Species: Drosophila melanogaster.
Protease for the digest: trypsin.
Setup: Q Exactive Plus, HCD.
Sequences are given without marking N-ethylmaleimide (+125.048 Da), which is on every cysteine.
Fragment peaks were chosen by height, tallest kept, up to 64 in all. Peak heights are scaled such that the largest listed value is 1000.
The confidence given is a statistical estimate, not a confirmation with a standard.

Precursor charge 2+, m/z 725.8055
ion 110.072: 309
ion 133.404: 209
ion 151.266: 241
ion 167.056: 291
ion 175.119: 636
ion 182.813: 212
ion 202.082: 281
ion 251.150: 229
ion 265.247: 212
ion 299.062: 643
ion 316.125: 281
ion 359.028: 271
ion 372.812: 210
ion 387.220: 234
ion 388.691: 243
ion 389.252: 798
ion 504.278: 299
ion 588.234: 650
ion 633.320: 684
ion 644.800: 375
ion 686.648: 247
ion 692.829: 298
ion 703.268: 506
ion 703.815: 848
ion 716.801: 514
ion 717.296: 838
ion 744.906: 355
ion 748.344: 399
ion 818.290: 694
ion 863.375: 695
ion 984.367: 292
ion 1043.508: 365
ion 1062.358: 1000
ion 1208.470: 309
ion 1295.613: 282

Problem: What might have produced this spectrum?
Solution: SRNDDDDEDLTR
Conf.: 99%
Could also be: none in contention

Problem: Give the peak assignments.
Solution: 175.119 = y1; 389.252 = y3; 504.278 = y4; 588.234 = b5; 633.320 = y5; 703.268 = b6; 716.801 = precursor-H2O²⁺; 717.296 = precursor-NH3²⁺; 748.344 = y6; 818.290 = b7; 863.375 = y7; 1062.358 = b9

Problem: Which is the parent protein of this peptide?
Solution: Brahma associated protein 155 kDa (mor, Q9VF03), residues 335 to 346.

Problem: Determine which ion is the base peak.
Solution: For m/z 1062.358, the assignment is b9: the first 9 residues (SRNDDDDED), charge 1+.